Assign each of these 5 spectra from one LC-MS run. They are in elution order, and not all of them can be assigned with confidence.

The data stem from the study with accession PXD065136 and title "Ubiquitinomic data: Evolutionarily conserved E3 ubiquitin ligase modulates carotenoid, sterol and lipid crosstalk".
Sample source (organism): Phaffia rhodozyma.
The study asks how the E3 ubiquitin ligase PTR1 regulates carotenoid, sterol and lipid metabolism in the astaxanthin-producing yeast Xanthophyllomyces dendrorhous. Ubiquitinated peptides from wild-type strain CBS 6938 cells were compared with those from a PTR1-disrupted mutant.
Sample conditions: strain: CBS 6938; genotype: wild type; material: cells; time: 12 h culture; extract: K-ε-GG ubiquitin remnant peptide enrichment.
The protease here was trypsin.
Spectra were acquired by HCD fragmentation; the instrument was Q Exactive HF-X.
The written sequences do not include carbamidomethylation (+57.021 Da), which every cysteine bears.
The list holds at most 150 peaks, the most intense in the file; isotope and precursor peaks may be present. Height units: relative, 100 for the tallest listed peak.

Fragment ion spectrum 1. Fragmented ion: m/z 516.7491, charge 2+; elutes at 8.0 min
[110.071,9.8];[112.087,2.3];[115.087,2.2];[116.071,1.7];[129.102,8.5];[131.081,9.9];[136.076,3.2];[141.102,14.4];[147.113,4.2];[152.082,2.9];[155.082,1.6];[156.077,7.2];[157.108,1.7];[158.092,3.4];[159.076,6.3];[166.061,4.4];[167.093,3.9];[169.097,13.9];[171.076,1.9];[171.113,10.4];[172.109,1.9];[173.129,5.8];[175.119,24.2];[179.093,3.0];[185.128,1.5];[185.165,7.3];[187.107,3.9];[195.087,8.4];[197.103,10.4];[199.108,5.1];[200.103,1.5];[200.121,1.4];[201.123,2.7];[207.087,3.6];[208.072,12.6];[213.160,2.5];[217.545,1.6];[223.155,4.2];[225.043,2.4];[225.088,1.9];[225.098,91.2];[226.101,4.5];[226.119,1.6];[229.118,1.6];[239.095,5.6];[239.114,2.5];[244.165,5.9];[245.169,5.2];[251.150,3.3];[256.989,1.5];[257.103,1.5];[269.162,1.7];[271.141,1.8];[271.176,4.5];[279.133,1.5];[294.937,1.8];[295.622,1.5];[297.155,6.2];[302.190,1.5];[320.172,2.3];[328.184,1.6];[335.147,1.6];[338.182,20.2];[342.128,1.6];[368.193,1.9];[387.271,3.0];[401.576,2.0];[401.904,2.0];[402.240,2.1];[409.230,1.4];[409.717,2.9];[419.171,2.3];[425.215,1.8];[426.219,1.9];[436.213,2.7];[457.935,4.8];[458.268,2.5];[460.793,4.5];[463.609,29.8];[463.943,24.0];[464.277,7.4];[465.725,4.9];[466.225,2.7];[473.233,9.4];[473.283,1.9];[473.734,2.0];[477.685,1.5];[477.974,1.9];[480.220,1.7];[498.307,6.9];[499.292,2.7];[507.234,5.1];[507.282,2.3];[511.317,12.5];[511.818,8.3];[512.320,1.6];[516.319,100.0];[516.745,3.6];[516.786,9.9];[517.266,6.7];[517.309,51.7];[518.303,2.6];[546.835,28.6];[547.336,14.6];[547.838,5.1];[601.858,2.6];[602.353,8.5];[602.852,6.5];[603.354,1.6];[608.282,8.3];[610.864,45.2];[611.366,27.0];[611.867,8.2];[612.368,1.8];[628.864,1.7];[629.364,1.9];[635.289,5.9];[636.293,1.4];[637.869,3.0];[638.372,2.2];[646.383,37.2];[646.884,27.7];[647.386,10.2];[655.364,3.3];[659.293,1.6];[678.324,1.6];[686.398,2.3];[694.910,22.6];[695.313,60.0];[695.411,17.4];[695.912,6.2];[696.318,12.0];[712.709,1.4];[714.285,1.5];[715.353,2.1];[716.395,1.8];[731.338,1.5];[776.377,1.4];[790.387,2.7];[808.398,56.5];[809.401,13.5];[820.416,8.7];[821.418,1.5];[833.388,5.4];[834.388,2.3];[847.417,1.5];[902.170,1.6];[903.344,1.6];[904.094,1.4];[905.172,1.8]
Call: SHISTACTR
Match confidence: near certain
Not ruled out: none found
Modified residues: only the fixed ones
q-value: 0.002
Protein match: PAN2-PAN3 deadenylation complex catalytic subunit PAN2 (PAN2, A0A0F7SK79)
Stretches of unproven order: A6-T8
Peak assignments: 175.119 [y1+], 507.234 [y4+], 608.282 [y5+], 695.313 [y6+], 808.398 [y7+], 473.233 [y8++], 225.098 [b2+], 338.182 [b3+], 425.215 [b4+], 157.108 [y1-H2O+], 158.092 [y1-NH3+], 419.171 [y3-NH3+], 790.387 [y7-H2O+], 207.087 [b2-H2O+], 320.172 [b3-H2O+], 197.103 [a2+], 516.745 [precursor++], 110.071 [imm(H)], 112.087 [imm(R-NH3)], 226.101 [b2+ iso1], 473.734 [y8++ iso1], 696.318 [y6+ iso1], 809.401 [y7+ iso1]

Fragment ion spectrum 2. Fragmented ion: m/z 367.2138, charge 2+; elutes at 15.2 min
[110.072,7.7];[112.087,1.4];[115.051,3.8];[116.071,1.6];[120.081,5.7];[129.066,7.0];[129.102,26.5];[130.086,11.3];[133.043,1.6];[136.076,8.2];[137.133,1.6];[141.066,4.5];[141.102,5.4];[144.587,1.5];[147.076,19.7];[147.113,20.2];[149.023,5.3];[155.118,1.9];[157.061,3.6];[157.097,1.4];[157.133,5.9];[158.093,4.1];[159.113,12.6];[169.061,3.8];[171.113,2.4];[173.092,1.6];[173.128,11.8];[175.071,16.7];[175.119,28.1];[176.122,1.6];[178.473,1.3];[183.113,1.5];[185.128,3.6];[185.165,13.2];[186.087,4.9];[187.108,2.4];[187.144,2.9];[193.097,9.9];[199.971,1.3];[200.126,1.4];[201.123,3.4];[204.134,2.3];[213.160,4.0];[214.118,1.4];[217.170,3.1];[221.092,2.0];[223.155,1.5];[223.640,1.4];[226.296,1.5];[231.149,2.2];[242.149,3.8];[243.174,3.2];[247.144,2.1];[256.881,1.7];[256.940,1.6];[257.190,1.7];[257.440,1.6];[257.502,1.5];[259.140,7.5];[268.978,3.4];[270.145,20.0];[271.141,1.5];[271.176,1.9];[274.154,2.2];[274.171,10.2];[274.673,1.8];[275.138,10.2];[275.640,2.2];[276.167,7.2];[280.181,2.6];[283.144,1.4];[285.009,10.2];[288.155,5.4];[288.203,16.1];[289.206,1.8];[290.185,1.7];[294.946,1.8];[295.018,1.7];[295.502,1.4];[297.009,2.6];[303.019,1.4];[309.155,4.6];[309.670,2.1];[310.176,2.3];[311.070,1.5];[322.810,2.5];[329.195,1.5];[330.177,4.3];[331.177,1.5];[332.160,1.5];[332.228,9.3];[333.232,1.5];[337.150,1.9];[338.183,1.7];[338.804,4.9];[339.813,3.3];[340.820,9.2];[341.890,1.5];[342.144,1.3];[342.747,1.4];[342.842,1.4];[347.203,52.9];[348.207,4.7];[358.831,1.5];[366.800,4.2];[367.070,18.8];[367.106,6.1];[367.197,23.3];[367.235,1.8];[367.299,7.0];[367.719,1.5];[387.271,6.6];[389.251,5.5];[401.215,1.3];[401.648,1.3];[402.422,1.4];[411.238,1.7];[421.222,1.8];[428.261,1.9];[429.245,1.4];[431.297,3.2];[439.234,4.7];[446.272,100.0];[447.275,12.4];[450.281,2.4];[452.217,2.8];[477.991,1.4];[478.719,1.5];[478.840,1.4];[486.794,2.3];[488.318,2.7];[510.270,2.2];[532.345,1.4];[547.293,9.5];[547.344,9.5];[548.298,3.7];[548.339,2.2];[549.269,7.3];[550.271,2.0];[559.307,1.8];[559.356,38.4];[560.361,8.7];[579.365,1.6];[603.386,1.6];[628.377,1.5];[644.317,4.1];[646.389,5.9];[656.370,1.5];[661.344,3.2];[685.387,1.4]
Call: SSIVATR
Match confidence: very likely
Not ruled out: none found
Modified residues: none
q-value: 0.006
Protein match: Thiamine thiazole synthase (A0A0F7SY35)
Stretches of unproven order: none
Peak assignments: 175.119 [y1+], 276.167 [y2+], 347.203 [y3+], 446.272 [y4+], 223.640 [y4++], 559.356 [y5+], 280.181 [y5++], 646.389 [y6+], 175.071 [b2+], 288.155 [b3+], 559.307 [b6+], 158.093 [y1-NH3+], 259.140 [y2-NH3+], 329.195 [y3-H2O+], 330.177 [y3-NH3+], 428.261 [y4-H2O+], 429.245 [y4-NH3+], 271.176 [y5-H2O++], 628.377 [y6-H2O+], 157.061 [b2-H2O+], 270.145 [b3-H2O+], 147.076 [a2+], 171.113 [internal-VA], 173.092 [internal-AT], 173.128 [internal-SI-CO], 183.113 [internal-SI-H2O], 185.165 [internal-IV-CO], 201.123 [internal-SI], 213.160 [internal-IV], 112.087 [imm(R-NH3)], 176.122 [y1+ iso1], 331.177 [y3-NH3+ iso1], 348.207 [y3+ iso1], 447.275 [y4+ iso1], 560.361 [y5+ iso1]

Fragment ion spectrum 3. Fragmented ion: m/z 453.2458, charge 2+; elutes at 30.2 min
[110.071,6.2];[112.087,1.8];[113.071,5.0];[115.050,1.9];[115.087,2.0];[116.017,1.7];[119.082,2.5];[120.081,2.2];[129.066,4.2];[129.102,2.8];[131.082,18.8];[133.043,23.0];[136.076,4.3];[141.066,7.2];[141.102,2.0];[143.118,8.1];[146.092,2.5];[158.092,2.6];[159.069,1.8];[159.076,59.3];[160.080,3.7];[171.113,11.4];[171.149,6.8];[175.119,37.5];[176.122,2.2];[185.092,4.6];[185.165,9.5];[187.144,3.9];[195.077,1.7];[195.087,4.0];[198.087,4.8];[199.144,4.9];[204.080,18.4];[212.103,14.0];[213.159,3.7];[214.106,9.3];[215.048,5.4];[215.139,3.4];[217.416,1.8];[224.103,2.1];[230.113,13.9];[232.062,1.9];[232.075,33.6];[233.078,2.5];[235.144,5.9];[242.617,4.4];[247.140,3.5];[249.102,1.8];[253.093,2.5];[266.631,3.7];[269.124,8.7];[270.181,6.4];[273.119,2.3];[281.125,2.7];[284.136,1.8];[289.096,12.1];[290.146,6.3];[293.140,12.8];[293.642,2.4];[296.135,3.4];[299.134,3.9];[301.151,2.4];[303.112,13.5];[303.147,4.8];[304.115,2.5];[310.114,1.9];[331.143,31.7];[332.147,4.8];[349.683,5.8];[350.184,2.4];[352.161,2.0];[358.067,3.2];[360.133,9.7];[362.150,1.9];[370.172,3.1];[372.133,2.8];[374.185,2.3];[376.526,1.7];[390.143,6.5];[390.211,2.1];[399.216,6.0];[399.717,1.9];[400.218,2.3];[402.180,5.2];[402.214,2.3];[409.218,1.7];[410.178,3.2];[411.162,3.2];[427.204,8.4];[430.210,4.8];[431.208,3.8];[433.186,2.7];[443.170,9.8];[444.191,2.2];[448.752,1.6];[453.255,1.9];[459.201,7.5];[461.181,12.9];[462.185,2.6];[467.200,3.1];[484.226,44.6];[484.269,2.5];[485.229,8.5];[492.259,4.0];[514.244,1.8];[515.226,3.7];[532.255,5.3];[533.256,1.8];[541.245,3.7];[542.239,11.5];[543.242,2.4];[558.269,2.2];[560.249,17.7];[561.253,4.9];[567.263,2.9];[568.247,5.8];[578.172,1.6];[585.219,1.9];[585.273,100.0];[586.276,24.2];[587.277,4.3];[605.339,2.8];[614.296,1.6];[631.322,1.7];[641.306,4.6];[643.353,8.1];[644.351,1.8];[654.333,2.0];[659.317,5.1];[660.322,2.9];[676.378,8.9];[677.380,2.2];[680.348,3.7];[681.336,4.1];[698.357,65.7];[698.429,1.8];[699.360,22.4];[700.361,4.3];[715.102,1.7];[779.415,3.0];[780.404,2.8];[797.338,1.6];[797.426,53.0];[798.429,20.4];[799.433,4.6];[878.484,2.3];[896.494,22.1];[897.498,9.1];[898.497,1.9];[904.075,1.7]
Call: TQALGPYR
Match confidence: long shot
Not ruled out: none found
Peak assignments: 175.119 [y1+], 492.259 [y4+], 605.339 [y5+], 676.378 [y6+], 230.113 [b2+], 301.151 [b3+], 158.092 [y1-NH3+], 212.103 [b2-H2O+], 112.087 [imm(R-NH3)], 136.076 [imm(Y)], 176.122 [y1+ iso1], 677.380 [y6+ iso1]
Likely co-fragmented peptide: TGACAVVITGHDR (3+), giving 159.076 [b2+], 290.146 [y2+], 390.143 [b4+], 427.204 [y3+], 461.181 [b5+], 484.226 [y4+], 560.249 [b6+], 585.273 [y5+], 659.317 [b7+], 698.357 [y6+], 797.426 [y7+], 896.494 [y8+]

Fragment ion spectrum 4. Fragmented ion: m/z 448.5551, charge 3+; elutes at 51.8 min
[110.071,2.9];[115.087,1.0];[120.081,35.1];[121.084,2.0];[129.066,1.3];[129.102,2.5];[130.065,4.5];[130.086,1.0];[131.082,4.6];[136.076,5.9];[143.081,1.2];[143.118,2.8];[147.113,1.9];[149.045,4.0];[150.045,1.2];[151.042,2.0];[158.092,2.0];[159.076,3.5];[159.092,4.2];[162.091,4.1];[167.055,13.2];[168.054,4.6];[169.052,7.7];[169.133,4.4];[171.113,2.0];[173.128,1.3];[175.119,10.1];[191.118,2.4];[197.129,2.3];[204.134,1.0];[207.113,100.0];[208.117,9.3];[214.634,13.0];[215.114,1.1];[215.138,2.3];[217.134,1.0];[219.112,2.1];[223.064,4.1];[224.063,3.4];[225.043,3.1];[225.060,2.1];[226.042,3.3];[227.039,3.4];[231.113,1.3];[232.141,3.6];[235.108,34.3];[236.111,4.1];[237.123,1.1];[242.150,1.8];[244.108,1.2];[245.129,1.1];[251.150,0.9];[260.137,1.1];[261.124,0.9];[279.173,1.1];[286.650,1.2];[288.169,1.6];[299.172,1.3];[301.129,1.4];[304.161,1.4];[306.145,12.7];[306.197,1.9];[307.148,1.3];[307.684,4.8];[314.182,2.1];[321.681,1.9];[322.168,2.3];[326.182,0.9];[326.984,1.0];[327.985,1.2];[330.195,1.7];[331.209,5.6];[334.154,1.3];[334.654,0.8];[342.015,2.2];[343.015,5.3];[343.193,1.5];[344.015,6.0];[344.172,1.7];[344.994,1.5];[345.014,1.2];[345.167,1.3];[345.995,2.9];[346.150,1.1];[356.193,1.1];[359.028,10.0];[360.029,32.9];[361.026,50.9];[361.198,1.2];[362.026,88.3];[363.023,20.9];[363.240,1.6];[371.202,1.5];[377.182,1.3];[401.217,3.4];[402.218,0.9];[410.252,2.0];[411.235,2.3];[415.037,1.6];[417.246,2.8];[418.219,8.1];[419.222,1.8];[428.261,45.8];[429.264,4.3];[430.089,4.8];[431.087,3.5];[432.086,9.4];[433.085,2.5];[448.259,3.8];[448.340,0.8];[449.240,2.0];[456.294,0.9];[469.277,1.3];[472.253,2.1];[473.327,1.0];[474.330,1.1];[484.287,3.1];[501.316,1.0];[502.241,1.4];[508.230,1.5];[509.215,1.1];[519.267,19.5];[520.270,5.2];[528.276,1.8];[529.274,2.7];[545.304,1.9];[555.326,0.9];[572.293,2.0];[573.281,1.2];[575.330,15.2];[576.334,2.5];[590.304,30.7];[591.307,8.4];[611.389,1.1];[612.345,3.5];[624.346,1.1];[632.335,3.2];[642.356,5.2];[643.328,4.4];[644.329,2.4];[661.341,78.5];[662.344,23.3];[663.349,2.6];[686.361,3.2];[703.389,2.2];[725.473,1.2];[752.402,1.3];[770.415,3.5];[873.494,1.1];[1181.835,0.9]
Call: QPHYWSQLER
Match confidence: likely
Not ruled out: none found
Peak assignments: 175.119 [y1+], 304.161 [y2+], 417.246 [y3+], 545.304 [y4+], 632.335 [y5+], 158.092 [y1-NH3+], 528.276 [y4-NH3+], 345.167 [b3-H2O+], 346.150 [b3-NH3+], 508.230 [b4-H2O+], 509.215 [b4-NH3+], 110.071 [imm(H)], 136.076 [imm(Y)], 159.092 [imm(W)]
Likely co-fragmented peptide: SFAATGWR (2+), giving 235.108 [b2+], 306.145 [b3+], 361.198 [y2+], 377.182 [b4+], 418.219 [y3+], 519.267 [y4+], 590.304 [y5+], 661.341 [y6+]

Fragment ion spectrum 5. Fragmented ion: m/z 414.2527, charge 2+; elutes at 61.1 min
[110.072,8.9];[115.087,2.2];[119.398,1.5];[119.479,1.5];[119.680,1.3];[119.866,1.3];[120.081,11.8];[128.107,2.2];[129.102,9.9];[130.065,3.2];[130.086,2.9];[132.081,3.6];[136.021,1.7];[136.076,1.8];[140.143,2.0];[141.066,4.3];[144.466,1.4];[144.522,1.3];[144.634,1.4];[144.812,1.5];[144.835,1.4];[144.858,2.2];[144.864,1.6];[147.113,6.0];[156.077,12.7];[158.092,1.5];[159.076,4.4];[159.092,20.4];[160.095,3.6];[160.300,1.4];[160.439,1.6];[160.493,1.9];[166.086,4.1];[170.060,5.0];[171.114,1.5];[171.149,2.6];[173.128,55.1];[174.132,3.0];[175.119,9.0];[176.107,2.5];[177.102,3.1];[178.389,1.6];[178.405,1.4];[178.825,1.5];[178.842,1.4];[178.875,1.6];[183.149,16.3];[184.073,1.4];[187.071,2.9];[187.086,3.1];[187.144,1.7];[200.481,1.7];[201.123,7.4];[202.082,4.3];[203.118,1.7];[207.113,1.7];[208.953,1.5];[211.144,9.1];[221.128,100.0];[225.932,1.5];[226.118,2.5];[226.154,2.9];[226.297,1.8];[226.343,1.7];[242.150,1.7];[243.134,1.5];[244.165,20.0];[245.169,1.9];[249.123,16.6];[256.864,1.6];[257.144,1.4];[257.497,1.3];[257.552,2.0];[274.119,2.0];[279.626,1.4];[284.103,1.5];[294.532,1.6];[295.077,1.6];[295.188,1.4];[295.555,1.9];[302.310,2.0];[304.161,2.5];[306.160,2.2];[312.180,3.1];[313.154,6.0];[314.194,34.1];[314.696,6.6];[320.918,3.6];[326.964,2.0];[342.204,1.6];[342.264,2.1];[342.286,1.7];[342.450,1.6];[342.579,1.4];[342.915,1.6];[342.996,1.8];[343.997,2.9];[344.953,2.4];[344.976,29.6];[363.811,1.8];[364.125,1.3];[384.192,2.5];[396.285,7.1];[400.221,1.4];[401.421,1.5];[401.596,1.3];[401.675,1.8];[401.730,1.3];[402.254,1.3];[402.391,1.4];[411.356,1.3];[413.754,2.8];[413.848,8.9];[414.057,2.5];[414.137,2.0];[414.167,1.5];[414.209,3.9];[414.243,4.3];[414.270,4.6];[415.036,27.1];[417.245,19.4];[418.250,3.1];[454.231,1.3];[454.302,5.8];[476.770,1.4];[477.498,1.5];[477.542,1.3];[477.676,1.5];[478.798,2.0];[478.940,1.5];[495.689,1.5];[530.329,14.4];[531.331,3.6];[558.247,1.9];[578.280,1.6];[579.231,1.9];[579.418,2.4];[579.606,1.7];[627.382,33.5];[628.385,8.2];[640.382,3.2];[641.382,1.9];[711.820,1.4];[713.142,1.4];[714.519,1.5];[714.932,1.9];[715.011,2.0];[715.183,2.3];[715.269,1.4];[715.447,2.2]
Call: not identified